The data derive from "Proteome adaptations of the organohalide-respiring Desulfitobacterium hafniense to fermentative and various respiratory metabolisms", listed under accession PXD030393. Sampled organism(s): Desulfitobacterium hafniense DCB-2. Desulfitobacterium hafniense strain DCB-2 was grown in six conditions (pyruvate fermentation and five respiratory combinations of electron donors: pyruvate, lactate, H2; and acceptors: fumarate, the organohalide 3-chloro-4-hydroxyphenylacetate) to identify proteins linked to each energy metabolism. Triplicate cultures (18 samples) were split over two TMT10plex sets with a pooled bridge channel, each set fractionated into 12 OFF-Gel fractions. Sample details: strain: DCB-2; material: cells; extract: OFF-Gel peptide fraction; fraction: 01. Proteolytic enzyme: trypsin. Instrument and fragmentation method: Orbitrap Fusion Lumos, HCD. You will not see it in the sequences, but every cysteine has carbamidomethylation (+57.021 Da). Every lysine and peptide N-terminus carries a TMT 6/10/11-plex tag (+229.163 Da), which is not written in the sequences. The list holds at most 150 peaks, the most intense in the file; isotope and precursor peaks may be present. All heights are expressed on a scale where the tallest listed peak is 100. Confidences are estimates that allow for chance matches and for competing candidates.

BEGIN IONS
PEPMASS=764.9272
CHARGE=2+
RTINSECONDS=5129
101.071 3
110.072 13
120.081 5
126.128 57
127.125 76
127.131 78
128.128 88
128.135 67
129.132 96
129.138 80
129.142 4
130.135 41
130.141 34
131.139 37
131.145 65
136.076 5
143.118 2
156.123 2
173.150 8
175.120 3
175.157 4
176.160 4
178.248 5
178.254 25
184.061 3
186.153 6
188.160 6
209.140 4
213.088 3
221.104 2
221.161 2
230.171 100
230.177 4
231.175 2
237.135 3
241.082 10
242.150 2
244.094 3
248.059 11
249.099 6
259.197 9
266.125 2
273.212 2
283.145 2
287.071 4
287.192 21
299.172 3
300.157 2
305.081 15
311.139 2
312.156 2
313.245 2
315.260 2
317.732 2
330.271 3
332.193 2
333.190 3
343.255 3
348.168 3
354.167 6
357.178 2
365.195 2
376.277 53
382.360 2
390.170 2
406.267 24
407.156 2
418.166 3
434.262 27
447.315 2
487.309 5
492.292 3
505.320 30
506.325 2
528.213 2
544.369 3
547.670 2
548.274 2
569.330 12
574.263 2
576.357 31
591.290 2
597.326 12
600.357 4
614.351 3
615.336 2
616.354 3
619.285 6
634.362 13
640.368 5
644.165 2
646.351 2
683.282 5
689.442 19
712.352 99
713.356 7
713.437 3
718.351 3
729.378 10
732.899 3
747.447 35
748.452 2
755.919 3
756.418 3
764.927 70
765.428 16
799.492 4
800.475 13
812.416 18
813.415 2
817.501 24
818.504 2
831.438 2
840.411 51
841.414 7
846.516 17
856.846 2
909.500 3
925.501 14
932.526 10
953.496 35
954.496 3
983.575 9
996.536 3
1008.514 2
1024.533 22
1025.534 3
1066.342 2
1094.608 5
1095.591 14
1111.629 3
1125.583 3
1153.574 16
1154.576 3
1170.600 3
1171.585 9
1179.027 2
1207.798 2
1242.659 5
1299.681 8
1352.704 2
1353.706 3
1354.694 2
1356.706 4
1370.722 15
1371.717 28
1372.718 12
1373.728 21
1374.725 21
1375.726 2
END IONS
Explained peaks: 376.277 [y1]; 505.320 [y2]; 576.357 [y3]; 689.442 [y4]; 817.501 [y5]; 932.526 [y6]; 1095.591 [y7]; 1242.659 [y8]; 287.192 [b1]; 434.262 [b2]; 597.326 [b3]; 712.352 [b4]; 840.411 [b5]; 953.496 [b6]; 1024.533 [b7]; 1153.574 [b8]; 487.309 [y2-H2O]; 799.492 [y5-H2O]; 800.475 [y5-NH3]; 259.197 [a1]; 406.267 [a2]; 569.330 [a3]; 812.416 [a5]; 925.501 [a6]; 996.536 [a7]; 1125.583 [a8]; 755.919 [precursor-H2O++]; 756.418 [precursor-NH3++]; 764.927 [precursor++]; 242.150 [int QL]; 244.094 [int DQ]; 283.145 [int FY-CO]; 311.139 [int FY]; 357.178 [int DQL]; 407.156 [int YDQ]; 101.071 [Q immonium]; 120.081 [F immonium]; 136.076 [Y immonium]; 230.171 [whole tag]; 126.128 [reporter]; 127.125 [reporter]; 127.131 [reporter]; 128.128 [reporter]; 128.135 [reporter]; 129.132 [reporter]; 129.138 [reporter]; 129.142 [reporter]; 130.135 [reporter]; 130.141 [reporter]; 131.139 [reporter]; 131.145 [reporter]; 231.175 [whole tag iso1]; 506.325 [y2 iso1]; 713.356 [b4 iso1]; 765.428 [precursor++ iso1]; 813.415 [a5 iso1]; 818.504 [y5 iso1]; 841.414 [b5 iso1]; 954.496 [b6 iso1]; 1025.534 [b7 iso1]; 1154.576 [b8 iso1]
Peptide: GFYDQLAEK
Posterior probability: 0.99
Mods: only the fixed ones
Monoisotopic mass: 1527.8339 Da
Explained intensity: 76%
Cleavages seen: 8 of 8
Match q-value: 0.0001
Protein match: Ig domain protein (Dhaf_4481, B8FWI4)
Protein positions: 618-626
Organism: Desulfitobacterium hafniense
Precursor neutral mass: 1527.840 Da
Order taken from the database: none